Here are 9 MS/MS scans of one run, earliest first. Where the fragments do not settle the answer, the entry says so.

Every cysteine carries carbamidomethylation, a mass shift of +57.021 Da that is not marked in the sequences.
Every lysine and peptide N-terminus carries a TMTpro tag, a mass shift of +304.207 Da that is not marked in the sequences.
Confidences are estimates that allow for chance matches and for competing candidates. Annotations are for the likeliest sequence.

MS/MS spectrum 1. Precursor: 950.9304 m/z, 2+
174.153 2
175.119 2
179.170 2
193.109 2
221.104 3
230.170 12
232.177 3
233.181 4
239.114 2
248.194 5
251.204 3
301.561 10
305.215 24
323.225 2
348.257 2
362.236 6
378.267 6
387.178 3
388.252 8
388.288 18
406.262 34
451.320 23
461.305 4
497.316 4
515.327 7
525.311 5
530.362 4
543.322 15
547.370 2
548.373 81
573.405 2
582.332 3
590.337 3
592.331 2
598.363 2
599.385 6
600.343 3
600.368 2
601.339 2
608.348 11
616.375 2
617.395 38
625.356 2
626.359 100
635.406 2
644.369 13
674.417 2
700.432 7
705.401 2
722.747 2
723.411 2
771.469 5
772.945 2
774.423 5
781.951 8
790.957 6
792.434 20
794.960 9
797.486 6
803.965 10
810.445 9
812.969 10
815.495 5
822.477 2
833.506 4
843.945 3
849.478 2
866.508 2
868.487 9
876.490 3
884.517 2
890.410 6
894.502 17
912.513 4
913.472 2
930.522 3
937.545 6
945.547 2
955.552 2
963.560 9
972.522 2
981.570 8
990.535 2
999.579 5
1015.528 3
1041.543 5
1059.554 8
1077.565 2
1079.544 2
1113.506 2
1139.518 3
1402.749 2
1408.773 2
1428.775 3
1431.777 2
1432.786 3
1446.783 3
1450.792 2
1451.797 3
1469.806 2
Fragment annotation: 305.215 (intact tag) | 378.267 (a1+) | 406.262 (b1+) | 451.320 (y1+) | 515.327 (a2+) | 525.311 (b2-H2O+) | 530.362 (y2-H2O+) | 543.322 (b2+) | 548.373 (y2+) | 617.395 (y3-H3PO4+) | 626.359 (b3-H3PO4+) | 723.411 (b4-H3PO4+) | 815.495 (y5-H3PO4+) | 890.410 (b5-H3PO4+) | 913.472 (y5+) | 1079.544 (y7-H3PO4+)
Best candidate: THT(+79.97)PS(+79.97)PTS(+79.97)PK
How sure: likely, 65%
Could also be: THT(+79.97)PS(+79.97)PT(+79.97)SPK (long shot, 30%)
Source protein: Adenylyl cyclase-associated protein 2 (Cap2, Q9CYT6)

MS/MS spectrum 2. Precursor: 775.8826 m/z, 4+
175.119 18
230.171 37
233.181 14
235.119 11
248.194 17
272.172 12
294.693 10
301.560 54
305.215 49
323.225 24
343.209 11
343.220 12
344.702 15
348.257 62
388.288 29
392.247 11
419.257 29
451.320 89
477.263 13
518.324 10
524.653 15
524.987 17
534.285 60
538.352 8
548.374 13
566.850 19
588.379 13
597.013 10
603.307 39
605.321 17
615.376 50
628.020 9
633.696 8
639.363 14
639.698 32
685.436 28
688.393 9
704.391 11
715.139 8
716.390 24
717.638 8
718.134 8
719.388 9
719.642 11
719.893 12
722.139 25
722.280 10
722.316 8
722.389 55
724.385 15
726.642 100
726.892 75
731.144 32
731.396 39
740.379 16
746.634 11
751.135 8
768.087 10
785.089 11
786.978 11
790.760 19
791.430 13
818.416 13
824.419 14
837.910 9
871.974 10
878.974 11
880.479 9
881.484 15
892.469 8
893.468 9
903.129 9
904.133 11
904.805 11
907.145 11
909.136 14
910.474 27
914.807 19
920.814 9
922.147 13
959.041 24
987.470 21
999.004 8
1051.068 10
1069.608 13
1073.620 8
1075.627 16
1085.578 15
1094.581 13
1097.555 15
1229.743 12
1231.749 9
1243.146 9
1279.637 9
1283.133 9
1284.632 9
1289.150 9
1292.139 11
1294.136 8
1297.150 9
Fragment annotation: 294.693 (y2++) | 305.215 (intact tag) | 343.209 (internal SVR) | 343.220 (y3++) | 419.257 (b1+) | 451.320 (y1+) | 518.324 (y6++) | 524.653 (y11+++) | 524.987 (y11+++ 13C) | 534.285 (b2+) | 566.850 (y7++) | 588.379 (y2+) | 603.307 (b3-H3PO4+) | 615.376 (y8++) | 639.363 (y14+++) | 639.698 (y14+++ 13C) | 685.436 (y3+) | 716.390 (b4-H3PO4+) | 1229.743 (y8+)
Best candidate: NDS(+79.97)LSS(+79.97)DQSESVRPPPPRPHK isolated at M+2
How sure: long shot, 25%
Could also be: NDS(+79.97)LSSDQS(+79.97)ESVRPPPPRPHK isolated at M+2 (long shot, 20%); NDS(+79.97)LS(+79.97)SDQSESVRPPPPRPHK isolated at M+2 (long shot, 20%); NDS(+79.97)LSSDQSES(+79.97)VRPPPPRPHK isolated at M+2 (long shot, 20%)
Source protein: Regulating synaptic membrane exocytosis protein 2 (Rims2, Q9EQZ7)

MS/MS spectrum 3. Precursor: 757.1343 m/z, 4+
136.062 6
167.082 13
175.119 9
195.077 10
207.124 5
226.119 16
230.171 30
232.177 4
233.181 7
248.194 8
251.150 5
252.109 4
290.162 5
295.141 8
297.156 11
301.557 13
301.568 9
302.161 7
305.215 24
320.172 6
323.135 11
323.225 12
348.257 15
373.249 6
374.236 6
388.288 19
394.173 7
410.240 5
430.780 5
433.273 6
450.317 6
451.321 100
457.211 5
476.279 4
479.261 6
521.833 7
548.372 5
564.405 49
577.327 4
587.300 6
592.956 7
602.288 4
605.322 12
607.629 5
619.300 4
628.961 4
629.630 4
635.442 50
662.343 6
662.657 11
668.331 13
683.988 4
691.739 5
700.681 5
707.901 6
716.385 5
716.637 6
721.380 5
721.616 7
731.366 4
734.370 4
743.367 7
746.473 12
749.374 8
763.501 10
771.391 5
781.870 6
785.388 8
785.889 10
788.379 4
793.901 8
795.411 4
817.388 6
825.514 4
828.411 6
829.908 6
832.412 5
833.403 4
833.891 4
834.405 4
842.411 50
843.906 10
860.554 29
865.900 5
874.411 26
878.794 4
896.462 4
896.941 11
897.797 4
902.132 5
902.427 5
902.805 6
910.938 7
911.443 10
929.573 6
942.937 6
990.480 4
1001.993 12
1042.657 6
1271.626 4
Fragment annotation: 297.156 (internal PQA) | 305.215 (intact tag) | 410.240 (internal PQAL) | 430.780 (y5++) | 451.321 (y1+) | 476.279 (b3+) | 521.833 (y7-H3PO4++) | 564.405 (y2+) | 577.327 (a4+) | 605.322 (b4+) | 619.300 (b10++) | 628.961 (b16+++) | 635.442 (y3+) | 662.343 (b5+) | 721.380 (a6+) | 731.366 (b6-H2O+) | 746.473 (y4-NH3+) | 749.374 (b6+) | 763.501 (y4+) | 781.870 (b13++) | 817.388 (b14++) | 832.412 (b7-CH4SO+) | 860.554 (y5+) | 865.900 (b15-NH3++) | 874.411 (b15++) | 929.573 (y6-H3PO4+) | 942.937 (b16++) | 990.480 (b17-H2O++) | 1042.657 (y7-H3PO4+)
Best candidate: GGGEGSM(+15.99)ANRPNNANHLS(+79.97)PQALK isolated at M+1
How sure: near certain, 99%
Calculated mass: 3023.4894 Da
Intensity explained: 43%
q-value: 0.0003
Source protein: AP-4 complex accessory subunit RUSC2 (Rusc2, Q80U22)

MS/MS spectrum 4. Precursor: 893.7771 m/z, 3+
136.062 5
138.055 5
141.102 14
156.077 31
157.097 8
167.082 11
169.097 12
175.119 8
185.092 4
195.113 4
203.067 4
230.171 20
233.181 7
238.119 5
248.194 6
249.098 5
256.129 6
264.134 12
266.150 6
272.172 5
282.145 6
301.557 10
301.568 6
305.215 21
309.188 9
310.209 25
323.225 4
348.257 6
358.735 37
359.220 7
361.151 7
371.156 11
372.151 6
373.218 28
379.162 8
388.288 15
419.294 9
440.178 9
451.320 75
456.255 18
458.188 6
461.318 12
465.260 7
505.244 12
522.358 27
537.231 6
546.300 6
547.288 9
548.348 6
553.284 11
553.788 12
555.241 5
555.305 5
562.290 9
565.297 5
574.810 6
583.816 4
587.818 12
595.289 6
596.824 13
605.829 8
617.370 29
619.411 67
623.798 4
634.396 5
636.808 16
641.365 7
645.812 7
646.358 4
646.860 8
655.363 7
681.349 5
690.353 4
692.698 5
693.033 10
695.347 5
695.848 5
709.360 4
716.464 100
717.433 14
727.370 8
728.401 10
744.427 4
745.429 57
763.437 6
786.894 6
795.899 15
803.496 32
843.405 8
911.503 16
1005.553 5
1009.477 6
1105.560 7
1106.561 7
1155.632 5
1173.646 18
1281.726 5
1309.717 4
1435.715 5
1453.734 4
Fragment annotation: 141.102 (internal PA-CO) | 157.097 (internal SP-CO) | 167.082 (internal SP-H2O) | 169.097 (internal PA) | 185.092 (internal SP) | 195.113 (internal PP) | 203.067 (internal SD) | 238.119 (internal PAS-H2O) | 256.129 (internal PAS) | 264.134 (internal SPP-H2O) | 266.150 (internal PPA) | 282.145 (internal SPP) | 305.215 (intact tag) | 309.188 (b3-H3PO4++) | 310.209 (y3++) | 358.735 (y4++) | 371.156 (internal PASD) | 373.218 (b4-H3PO4++) | 451.320 (y1+) | 458.188 (internal PASDS) | 461.318 (b1+) | 505.244 (b6-H3PO4++) | 522.358 (y2+) | 548.348 (b2+) | 555.241 (internal PASDSP) | 617.370 (b3-H3PO4+) | 619.411 (y3+) | 716.464 (y4+) | 745.429 (b4-H3PO4+) | 803.496 (y5+) | 843.405 (b4+) | 1005.553 (y7+) | 1009.477 (b6-H3PO4+) | 1155.632 (y9-H2O+) | 1173.646 (y9+)
Best candidate: RSS(+79.97)QPS(+79.97)PTTVPASDSPPAK isolated at M+1
How sure: very likely, 85%
Could also be: RS(+79.97)SQPS(+79.97)PTTVPASDSPPAK isolated at M+1 (long shot, 10%)
Calculated mass: 2677.3011 Da
Intensity explained: 57%
Source protein: MAP7 domain-containing protein 1 (Map7d1, A2AJI0)

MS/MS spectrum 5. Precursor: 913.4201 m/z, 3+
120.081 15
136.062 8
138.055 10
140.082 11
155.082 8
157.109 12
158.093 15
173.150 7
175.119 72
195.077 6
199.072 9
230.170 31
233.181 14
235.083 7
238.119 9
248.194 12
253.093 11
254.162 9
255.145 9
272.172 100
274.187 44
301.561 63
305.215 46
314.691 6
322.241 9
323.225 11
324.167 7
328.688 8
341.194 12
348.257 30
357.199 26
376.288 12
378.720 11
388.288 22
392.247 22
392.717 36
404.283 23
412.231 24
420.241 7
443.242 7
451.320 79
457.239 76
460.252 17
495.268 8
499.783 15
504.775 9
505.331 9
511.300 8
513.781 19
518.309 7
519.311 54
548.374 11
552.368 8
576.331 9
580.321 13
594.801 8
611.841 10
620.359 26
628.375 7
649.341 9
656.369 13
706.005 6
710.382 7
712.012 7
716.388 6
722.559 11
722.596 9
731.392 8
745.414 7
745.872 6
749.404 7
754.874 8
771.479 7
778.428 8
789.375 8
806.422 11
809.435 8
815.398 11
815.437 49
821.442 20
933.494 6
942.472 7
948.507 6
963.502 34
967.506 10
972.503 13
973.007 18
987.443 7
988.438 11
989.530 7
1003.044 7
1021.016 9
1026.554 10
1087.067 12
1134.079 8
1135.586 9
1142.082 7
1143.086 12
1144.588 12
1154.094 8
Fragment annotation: 157.109 (y1-H2O+) | 158.093 (y1-NH3+) | 175.119 (y1+) | 254.162 (y2-H2O+) | 255.145 (y2-NH3+) | 272.172 (y2+) | 305.215 (intact tag) | 328.688 (b3++) | 341.194 (y3-H3PO4+) | 357.199 (b4++) | 376.288 (a1+) | 392.717 (b5++) | 404.283 (b1+) | 412.231 (y4-H3PO4+) | 457.239 (b6++) | 504.775 (b7-H2O++) | 511.300 (y5-H3PO4+) | 513.781 (b7++) | 519.311 (b2+) | 611.841 (b9-H3PO4++) | 628.375 (a3+) | 656.369 (b3+) | 1026.554 (b7+)
Best candidate: VDHGAEIIT(+79.97)QS(+79.97)PSRSSVAS(+79.97)PR
How sure: long shot, 15%
Could also be: VDHGAEIIT(+79.97)QSPSRS(+79.97)SVAS(+79.97)PR (long shot, 15%); VDHGAEIIT(+79.97)QSPSRSS(+79.97)VAS(+79.97)PR (long shot, 15%); VDHGAEIIT(+79.97)QSPS(+79.97)RSSVAS(+79.97)PR (long shot, 15%)

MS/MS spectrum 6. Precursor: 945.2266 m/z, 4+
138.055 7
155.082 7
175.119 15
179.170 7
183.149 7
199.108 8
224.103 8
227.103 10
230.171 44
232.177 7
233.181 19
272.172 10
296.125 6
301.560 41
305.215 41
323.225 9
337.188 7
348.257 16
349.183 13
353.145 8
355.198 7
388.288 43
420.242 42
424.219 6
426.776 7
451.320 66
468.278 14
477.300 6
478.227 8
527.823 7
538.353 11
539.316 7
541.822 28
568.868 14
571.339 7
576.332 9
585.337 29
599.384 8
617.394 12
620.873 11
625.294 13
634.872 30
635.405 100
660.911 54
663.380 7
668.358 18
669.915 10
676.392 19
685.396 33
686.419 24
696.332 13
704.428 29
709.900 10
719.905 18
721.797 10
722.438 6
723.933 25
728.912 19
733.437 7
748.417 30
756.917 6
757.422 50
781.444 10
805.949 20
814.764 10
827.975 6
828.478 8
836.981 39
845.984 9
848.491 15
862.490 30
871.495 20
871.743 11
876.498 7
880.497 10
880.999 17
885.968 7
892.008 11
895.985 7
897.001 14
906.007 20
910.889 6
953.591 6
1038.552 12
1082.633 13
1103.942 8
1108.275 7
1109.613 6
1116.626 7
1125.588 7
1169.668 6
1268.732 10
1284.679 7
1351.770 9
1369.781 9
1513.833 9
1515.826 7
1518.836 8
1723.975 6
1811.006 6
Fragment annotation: no assignments
Best candidate: none found

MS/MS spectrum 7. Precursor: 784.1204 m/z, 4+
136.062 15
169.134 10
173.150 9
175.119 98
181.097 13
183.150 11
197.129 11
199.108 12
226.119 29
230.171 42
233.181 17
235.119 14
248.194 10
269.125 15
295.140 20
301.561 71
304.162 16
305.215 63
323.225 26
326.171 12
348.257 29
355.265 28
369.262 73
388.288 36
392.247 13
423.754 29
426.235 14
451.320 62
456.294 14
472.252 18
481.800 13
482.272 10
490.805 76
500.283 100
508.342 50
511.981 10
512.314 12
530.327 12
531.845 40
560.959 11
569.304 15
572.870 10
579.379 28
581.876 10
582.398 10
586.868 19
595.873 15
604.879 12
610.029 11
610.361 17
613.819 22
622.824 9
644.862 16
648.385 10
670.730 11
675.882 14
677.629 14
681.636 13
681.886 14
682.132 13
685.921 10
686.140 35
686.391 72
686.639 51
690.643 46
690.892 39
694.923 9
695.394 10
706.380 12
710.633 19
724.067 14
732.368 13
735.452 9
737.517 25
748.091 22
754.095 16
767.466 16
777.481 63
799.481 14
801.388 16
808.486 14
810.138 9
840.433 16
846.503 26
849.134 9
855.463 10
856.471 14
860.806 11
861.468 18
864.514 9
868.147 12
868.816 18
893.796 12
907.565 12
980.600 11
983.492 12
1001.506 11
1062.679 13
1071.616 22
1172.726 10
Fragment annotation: 175.119 (y1+) | 304.162 (y2+) | 305.215 (intact tag) | 369.262 (b1++) | 482.272 (y4-H2O+) | 500.283 (y4+) | 511.981 (b8+++) | 512.314 (b8+++ 13C) | 531.845 (b4++) | 569.304 (y5-H3PO4+) | 732.368 (y6-H3PO4+) | 737.517 (b1+) | 767.466 (b8++) | 1062.679 (b4+)
Best candidate: KPIDSLRDS(+79.97)RS(+79.97)LS(+79.97)YS(+79.97)PVER
How sure: toss-up, 45%

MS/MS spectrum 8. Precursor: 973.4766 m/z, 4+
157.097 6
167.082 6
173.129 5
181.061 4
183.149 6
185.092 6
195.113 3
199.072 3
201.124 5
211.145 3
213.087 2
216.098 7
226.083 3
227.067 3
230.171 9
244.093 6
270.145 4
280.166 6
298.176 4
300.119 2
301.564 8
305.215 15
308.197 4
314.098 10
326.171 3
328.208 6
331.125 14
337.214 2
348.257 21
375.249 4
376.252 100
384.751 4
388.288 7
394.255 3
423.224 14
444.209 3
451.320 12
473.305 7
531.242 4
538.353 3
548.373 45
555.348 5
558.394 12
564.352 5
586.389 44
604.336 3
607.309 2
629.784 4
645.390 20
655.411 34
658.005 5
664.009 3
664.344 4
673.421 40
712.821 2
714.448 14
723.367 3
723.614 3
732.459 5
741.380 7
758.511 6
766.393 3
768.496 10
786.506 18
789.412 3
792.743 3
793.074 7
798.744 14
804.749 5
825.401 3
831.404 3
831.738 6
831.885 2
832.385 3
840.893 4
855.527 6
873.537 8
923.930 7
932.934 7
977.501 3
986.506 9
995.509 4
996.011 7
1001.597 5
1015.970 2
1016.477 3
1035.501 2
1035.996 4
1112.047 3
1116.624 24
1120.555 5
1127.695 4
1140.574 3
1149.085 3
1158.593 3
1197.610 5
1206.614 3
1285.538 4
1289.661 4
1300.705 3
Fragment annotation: 157.097 (internal PS-CO) | 167.082 (internal PS-H2O) | 173.129 (internal IS-CO) | 183.149 (internal PI-CO) | 185.092 (internal PS) | 195.113 (internal PP) | 201.124 (internal IS) | 211.145 (internal PI) | 213.087 (internal DP) | 216.098 (internal SQ) | 244.093 (internal QD) | 280.166 (internal PIS-H2O) | 298.176 (internal PIS) | 305.215 (intact tag) | 308.197 (internal PPL) | 326.171 (internal PLN(+0.98)) | 331.125 (internal SQD) | 348.257 (a1+) | 376.252 (b1+) | 423.224 (internal PPLN(+0.98)) | 444.209 (internal LSQD) | 451.320 (y1+) | 473.305 (b2+) | 548.373 (y2+) | 558.394 (a3+) | 564.352 (y7-H3PO4++) | 586.389 (b3+) | 604.336 (y7-H2O++) | 655.411 (b4-H2O+) | 673.421 (b4+) | 714.448 (y4-H2O+) | 732.459 (y4+) | 758.511 (a5+) | 768.496 (b5-H2O+) | 786.506 (b5+) | 855.527 (b6-H2O+) | 873.537 (b6+) | 995.509 (y16-H3PO4++) | 996.011 (y16-H3PO4++ 13C) | 1001.597 (b7+) | 1035.501 (y16-H2O++) | 1035.996 (y16-H2O++ 13C) | 1116.624 (b8+) | 1127.695 (y7-H3PO4+) | 1206.614 (y20-H3PO4++)
Best candidate: APISLSQDPS(+79.97)PPLN(+0.98)GSTTSCGPDRRT(+79.97)PSPK isolated at M+1
How sure: likely, 70%
Could also be: APISLSQDPS(+79.97)PPLNGSTTSCGPDRRT(+79.97)PSPK isolated at M+2 (long shot, 5%)

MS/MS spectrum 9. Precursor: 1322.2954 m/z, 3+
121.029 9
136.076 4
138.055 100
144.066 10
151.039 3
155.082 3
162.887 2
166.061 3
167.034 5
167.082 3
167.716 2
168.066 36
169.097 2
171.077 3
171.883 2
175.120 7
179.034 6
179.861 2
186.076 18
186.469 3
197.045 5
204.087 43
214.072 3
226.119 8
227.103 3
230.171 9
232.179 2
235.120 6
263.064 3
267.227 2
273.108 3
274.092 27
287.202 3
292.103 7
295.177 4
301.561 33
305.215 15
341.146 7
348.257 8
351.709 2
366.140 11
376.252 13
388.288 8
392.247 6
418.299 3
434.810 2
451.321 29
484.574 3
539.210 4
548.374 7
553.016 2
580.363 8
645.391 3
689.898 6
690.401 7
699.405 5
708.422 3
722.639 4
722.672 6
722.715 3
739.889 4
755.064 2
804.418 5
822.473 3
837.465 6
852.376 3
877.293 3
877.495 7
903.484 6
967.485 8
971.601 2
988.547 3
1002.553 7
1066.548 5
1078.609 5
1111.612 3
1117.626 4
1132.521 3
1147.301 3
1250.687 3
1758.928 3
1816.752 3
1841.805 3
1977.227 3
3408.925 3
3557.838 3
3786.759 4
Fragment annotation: 305.215 (intact tag) | 392.247 (b1+) | 451.321 (y1+) | 580.363 (y2+) | 708.422 (y3+) | 804.418 (b5-CH4SO+) | 837.465 (y4+) | 903.484 (b6-CH4SO+) | 967.485 (b6+) | 1002.553 (b7-CH4SO+) | 1066.548 (b7+) | 1078.609 (y6+)
Best candidate: SSM(+15.99)QNVVPIGEGDSVDVPQDSES(+79.97)QLQEQEK isolated at M+1
How sure: long shot, 35%
Could also be: SSM(+15.99)QNVVPIGEGDSVDVPQDS(+79.97)ESQLQEQEK isolated at M+1 (long shot, 30%); SSM(+15.99)QNVVPIGEGDS(+79.97)VDVPQDSESQLQEQEK isolated at M+1 (long shot, 20%)
Source protein: Pleckstrin homology domain-containing family A member 6 (Plekha6, Q7TQG1)

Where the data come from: The sample was taken from Mus musculus. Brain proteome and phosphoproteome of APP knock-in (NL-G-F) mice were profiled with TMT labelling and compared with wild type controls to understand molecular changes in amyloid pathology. Protein cleavage by trypsin. Precursors were fragmented using HCD; instrument: Q Exactive HF.